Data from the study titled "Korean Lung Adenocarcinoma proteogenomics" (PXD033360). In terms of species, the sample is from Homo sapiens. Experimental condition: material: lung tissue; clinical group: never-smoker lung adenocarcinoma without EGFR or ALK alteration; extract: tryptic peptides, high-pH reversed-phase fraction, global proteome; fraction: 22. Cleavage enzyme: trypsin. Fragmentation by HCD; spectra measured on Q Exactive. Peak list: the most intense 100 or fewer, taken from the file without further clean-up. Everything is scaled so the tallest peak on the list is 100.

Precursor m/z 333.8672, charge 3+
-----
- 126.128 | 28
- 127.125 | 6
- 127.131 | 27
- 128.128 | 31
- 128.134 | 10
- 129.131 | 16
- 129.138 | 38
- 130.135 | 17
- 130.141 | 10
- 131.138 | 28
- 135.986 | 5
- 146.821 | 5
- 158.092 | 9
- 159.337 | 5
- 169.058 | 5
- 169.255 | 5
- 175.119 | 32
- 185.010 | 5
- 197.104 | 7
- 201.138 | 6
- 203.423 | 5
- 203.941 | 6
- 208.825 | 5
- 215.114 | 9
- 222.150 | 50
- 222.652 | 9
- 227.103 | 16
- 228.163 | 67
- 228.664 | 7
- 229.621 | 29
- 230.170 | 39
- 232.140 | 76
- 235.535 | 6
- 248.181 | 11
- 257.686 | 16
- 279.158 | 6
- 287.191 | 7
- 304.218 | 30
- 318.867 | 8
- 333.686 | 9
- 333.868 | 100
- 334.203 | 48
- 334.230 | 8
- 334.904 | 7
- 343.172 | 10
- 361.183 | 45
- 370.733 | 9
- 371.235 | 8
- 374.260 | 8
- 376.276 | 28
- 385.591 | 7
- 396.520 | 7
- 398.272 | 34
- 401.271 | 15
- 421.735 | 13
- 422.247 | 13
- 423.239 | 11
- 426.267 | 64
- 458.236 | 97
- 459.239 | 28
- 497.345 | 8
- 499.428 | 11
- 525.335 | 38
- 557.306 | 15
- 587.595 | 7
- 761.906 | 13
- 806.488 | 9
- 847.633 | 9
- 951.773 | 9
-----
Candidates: {"[+229.1629]-GRVPEGR": 0.99}
PTMs: a TMT 6/10/11-plex tag on the N-terminus; Elemental formula: C39[13C]4H75N14[15N]O12; Bonds covered: 6 of 6; Observed mass: 998.580 Da
Peak identities:
333.87	prec+++
458.24	y4+
232.14	y2+
426.27	b2-NH3+
222.15	b2++
334.20	prec+++ iso1
361.18	y3+
230.17	tag ion
525.34	b3-NH3+
129.14	reporter ion
175.12	y1+
128.13	reporter ion
229.62	y4++
126.13	reporter ion
131.14	reporter ion
459.24	y4+ iso1
127.13	reporter ion
130.14	reporter ion
129.13	reporter ion
227.10	internal PE
557.31	y5+
128.13	reporter ion
343.17	y3-H2O+
130.14	reporter ion
215.11	y2-NH3+
158.09	y1-NH3+
222.65	b2++ iso1
287.19	b1+
279.16	y5++
127.13	reporter ion